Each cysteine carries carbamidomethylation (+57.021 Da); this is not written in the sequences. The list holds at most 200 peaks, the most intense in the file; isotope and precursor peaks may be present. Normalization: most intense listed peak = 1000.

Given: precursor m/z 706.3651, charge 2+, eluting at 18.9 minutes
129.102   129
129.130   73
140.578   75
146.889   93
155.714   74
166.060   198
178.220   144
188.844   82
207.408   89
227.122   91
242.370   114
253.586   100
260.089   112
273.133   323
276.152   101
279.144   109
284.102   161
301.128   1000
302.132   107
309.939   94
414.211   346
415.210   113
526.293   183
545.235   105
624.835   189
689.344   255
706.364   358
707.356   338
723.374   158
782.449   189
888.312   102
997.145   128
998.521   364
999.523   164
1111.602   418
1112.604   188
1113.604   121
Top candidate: none found
Observed mass: 1410.716 Da

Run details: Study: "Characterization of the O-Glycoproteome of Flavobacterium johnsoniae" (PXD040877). The sample comes from Flavobacterium johnsoniae UW101. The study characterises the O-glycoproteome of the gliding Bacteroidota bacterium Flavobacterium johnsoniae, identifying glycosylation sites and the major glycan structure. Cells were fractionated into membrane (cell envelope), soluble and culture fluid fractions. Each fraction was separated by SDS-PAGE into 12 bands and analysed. Conditions of this sample: strain: UW101; material: soluble fraction; extract: SDS-PAGE gel bands, trypsin digest. Proteolytic enzyme: trypsin. Acquisition instrument: Orbitrap Fusion Lumos.